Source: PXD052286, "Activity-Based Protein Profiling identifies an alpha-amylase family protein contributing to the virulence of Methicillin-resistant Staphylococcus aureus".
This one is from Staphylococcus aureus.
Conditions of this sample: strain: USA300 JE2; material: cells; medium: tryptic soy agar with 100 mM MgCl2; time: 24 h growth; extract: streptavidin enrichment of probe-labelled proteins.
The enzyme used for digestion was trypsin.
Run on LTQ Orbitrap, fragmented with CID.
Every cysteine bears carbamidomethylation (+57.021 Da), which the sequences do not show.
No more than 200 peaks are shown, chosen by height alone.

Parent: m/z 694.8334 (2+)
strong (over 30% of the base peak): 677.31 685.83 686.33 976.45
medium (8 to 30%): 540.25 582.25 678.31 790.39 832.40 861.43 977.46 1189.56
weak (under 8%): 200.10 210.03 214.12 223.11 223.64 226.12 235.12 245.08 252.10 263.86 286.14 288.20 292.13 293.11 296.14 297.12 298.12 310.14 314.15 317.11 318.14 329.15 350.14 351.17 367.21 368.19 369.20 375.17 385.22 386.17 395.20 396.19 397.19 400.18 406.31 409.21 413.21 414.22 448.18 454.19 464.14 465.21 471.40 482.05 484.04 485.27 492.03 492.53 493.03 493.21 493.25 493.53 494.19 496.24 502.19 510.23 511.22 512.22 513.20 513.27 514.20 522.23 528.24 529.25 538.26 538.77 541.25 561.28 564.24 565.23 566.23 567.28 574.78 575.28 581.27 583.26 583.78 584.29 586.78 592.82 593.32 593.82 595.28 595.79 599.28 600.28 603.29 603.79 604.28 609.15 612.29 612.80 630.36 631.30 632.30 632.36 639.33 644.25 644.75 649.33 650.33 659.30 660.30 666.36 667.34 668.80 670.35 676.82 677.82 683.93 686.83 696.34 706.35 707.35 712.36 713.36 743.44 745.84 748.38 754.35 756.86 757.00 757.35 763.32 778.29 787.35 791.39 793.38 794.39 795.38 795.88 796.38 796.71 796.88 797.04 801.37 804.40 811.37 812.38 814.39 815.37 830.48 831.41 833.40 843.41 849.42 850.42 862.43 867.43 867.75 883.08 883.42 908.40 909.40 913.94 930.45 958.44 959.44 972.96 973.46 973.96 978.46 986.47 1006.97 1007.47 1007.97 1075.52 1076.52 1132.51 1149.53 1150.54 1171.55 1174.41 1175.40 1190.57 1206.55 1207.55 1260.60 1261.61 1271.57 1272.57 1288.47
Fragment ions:
685.83  precursor-H2O++
686.33  precursor-H2O++ iso1
976.45  y9
677.31  y6
540.25  y5
977.46  y9 iso1
861.43  y8
582.25  b6-NH3
678.31  y6 iso1
1189.56  y11
790.39  y7
832.40  b8-NH3
396.19  b4-NH3
849.42  b8
862.43  y8 iso1
297.12  b3-NH3
511.22  b5-NH3
1075.52  y10
1190.57  y11 iso1
831.41  b8-H2O
541.25  y5 iso1
791.39  y7 iso1
510.23  b5-H2O
686.83  precursor-H2O++ iso2
712.36  b7
1149.53  b11-NH3
1076.52  y10 iso1
833.40  b8-NH3 iso1
583.26  b6-NH3 iso1
413.21  b4
850.42  b8 iso1
574.78  b11-H2O++
1150.54  b11-NH3 iso1
528.24  b5
512.22  b5-NH3 iso1
581.27  b6-H2O
397.19  b4-NH3 iso1
958.44  y9-H2O
395.20  b4-H2O
314.15  b3
583.78  b11++
599.28  b6
575.28  b11-H2O++ iso1
1206.55  b12-NH3
612.29  b12++
603.29  b12-H2O++
713.36  b7 iso1
1207.55  b12-NH3 iso1
603.79  b12-H2O++ iso1
329.15  internal-NVD
584.29  b11++ iso1
612.80  b12++ iso1
223.11  y2
235.12  internal-HP
986.47  b10-NH3
386.17  y3
959.44  y9-H2O iso1
296.14  b3-H2O
1261.61  y12 iso1
385.22  a4
1260.60  y12
400.18  internal-ANVD
298.12  b3-NH3 iso1
538.26  y10++
493.25  b10-H2O++
375.17  internal-PGYG
414.22  b4 iso1
978.46  y9 iso2
600.28  b6 iso1
538.77  y10++ iso1
586.78  y11-NH3++
200.10  b2
286.14  internal-VDA
1171.55  y11-H2O
529.25  b5 iso1
214.12  internal-NV
318.14  internal-PGY
Best match: QANVDAIHPGYGF (prob. 99%)
Modifications: none; Calculated monoisotopic mass: 1387.6521 Da; Precursor mass error: +0.1 ppm; Matched intensity: 88%; Backbone bonds with an ion: 11 of 12; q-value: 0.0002; Source protein: Pyruvate carboxylase (pycA, A0A0H3JRU9); Position in protein: 75-87; Termini: one end was not made by the enzyme; Residues whose order the peaks leave open: P9-G10